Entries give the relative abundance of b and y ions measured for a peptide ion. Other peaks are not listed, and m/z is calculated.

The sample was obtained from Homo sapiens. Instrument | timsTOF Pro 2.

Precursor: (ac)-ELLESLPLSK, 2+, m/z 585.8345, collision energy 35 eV
-----
    pic 234.145 intensité 70 = y2+
    pic 347.229 intensité 58 = y3+
    pic 444.282 intensité 100 = y4+
    pic 557.366 intensité 21 = y5+
    pic 614.303 intensité 27 = b5+
    pic 727.387 intensité 45 = b6+
    pic 773.440 intensité 51 = y7+
    pic 824.440 intensité 54 = b7+
    pic 937.524 intensité 63 = b8+
-----

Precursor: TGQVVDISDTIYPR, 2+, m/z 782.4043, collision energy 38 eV
-----
    pic 287.135 intensité 94 = b3+
    pic 386.203 intensité 98 = b4+
    pic 435.235 intensité 56 = y3+
    pic 485.272 intensité 66 = b5+
    pic 548.319 intensité 47 = y4+
    pic 600.299 intensité 53 = b6+
    pic 649.367 intensité 58 = y5+
    pic 713.383 intensité 78 = b7+
    pic 764.394 intensité 18 = y6+
    pic 851.426 intensité 78 = y7+
    pic 915.442 intensité 71 = b9+
    pic 964.510 intensité 30 = y8+
    pic 1016.490 intensité 60 = b10+
    pic 1079.537 intensité 100 = y9+
    pic 1178.605 intensité 65 = y10+
    pic 1292.637 intensité 38 = b12+
    pic 1405.732 intensité 41 = y12+
-----

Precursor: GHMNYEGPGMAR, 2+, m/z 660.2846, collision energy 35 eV
-----
    pic 195.088 intensité 41 = b2+
    pic 440.171 intensité 57 = b4+
    pic 588.292 intensité 66 = y6+
    pic 603.234 intensité 77 = b5+
    pic 717.335 intensité 63 = y7+
    pic 732.277 intensité 100 = b6+
    pic 880.398 intensité 53 = y8+
    pic 886.351 intensité 43 = b8+
    pic 994.441 intensité 68 = y9+
    pic 1125.482 intensité 37 = y10+
-----

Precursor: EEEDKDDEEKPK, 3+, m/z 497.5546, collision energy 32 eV
-----
    pic 244.166 intensité 55 = y2+
    pic 372.261 intensité 78 = y3+
    pic 501.303 intensité 58 = y4+
    pic 552.264 intensité 43 = y9++
    pic 616.786 intensité 65 = y10++
    pic 630.346 intensité 41 = y5+
    pic 681.307 intensité 36 = y11++
    pic 745.373 intensité 100 = y6+
    pic 746.284 intensité 15 = b6+
    pic 860.400 intensité 29 = y7+
    pic 861.311 intensité 30 = b7+
    pic 1119.396 intensité 34 = b9+
-----

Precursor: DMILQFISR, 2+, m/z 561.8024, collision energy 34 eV
-----
    pic 247.075 intensité 41 = b2+
    pic 262.151 intensité 21 = y2+
    pic 360.159 intensité 53 = b3+
    pic 375.235 intensité 56 = y3+
    pic 473.243 intensité 35 = b4+
    pic 522.303 intensité 67 = y4+
    pic 650.362 intensité 100 = y5+
    pic 763.446 intensité 79 = y6+
    pic 861.454 intensité 12 = b7+
    pic 876.530 intensité 79 = y7+
-----

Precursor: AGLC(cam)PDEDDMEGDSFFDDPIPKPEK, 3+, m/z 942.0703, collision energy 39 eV
-----
    pic 242.150 intensité 34 = b3+
    pic 373.208 intensité 46 = y3+
    pic 402.181 intensité 26 = b4+
    pic 404.750 intensité 100 = y7++
    pic 462.263 intensité 77 = y8++
    pic 598.356 intensité 47 = y5+
    pic 614.260 intensité 16 = b6+
    pic 711.440 intensité 55 = y6+
    pic 743.303 intensité 37 = b7+
    pic 808.493 intensité 48 = y7+
    pic 923.520 intensité 44 = y8+
    pic 1038.547 intensité 25 = y9+
    pic 1041.454 intensité 47 = y18++
    pic 1105.975 intensité 43 = y19++
    pic 1185.615 intensité 9 = y10+
    pic 1212.015 intensité 44 = y21++
    pic 1292.031 intensité 49 = y22++
    pic 1639.589 intensité 30 = b15+
-----

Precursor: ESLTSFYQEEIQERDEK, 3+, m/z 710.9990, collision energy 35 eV
-----
    pic 276.155 intensité 48 = y2+
    pic 431.214 intensité 66 = b4+
    pic 588.281 intensité 54 = y9++
    pic 652.310 intensité 71 = y10++
    pic 676.326 intensité 100 = y5+
    pic 733.842 intensité 43 = y11++
    pic 804.385 intensité 42 = y6+
    pic 807.376 intensité 50 = y12++
    pic 850.892 intensité 73 = y13++
    pic 901.416 intensité 57 = y14++
    pic 917.469 intensité 37 = y7+
    pic 957.958 intensité 64 = y15++
    pic 1046.511 intensité 7 = y8+
-----

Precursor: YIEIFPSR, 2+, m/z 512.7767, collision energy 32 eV
-----
    pic 262.151 intensité 41 = y2+
    pic 277.155 intensité 44 = b2+
    pic 359.204 intensité 60 = y3+
    pic 406.197 intensité 67 = b3+
    pic 506.272 intensité 98 = y4+
    pic 519.281 intensité 48 = b4+
    pic 619.356 intensité 45 = y5+
    pic 748.399 intensité 100 = y6+
    pic 861.483 intensité 40 = y7+
-----

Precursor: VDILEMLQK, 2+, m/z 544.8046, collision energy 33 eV
-----
    pic 215.103 intensité 48 = b2+
    pic 275.171 intensité 40 = y2+
    pic 328.187 intensité 29 = b3+
    pic 388.255 intensité 34 = y3+
    pic 519.296 intensité 36 = y4+
    pic 570.313 intensité 43 = b5+
    pic 648.339 intensité 100 = y5+
    pic 761.423 intensité 36 = y6+
    pic 874.507 intensité 47 = y7+
    pic 942.496 intensité 5 = b8+
    pic 989.534 intensité 15 = y8+
-----

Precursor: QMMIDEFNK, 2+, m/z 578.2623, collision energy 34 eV
-----
    pic 537.267 intensité 46 = y4+
    pic 652.294 intensité 71 = y5+
    pic 748.300 intensité 76 = b6+
    pic 765.378 intensité 53 = y6+
    pic 896.418 intensité 100 = y7+
    pic 1027.459 intensité 47 = y8+
-----

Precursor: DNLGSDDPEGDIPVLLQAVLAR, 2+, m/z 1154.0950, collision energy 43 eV
-----
    pic 359.240 intensité 67 = y3+
    pic 458.309 intensité 43 = y4+
    pic 487.215 intensité 51 = b5+
    pic 529.346 intensité 59 = y5+
    pic 602.242 intensité 57 = b6+
    pic 657.404 intensité 41 = y6+
    pic 717.269 intensité 74 = b7+
    pic 770.488 intensité 71 = y7+
    pic 883.572 intensité 50 = y8+
    pic 943.364 intensité 76 = b9+
    pic 1079.693 intensité 100 = y10+
    pic 1115.412 intensité 22 = b11+
    pic 1192.778 intensité 51 = y11+
    pic 1228.496 intensité 19 = b12+
    pic 1424.618 intensité 23 = b14+
-----

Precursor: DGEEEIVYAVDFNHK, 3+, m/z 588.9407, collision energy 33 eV
-----
    pic 284.172 intensité 97 = y2+
    pic 302.098 intensité 66 = b3+
    pic 380.193 intensité 82 = y6++
    pic 431.141 intensité 75 = b4+
    pic 497.243 intensité 32 = y8++
    pic 545.283 intensité 62 = y4+
    pic 560.183 intensité 100 = b5+
    pic 660.310 intensité 56 = y5+
    pic 667.841 intensité 73 = y11++
    pic 673.268 intensité 17 = b6+
    pic 759.378 intensité 74 = y6+
    pic 772.336 intensité 61 = b7+
    pic 830.416 intensité 26 = y7+
    pic 993.479 intensité 66 = y8+
    pic 1092.547 intensité 24 = y9+
    pic 1205.631 intensité 17 = y10+
-----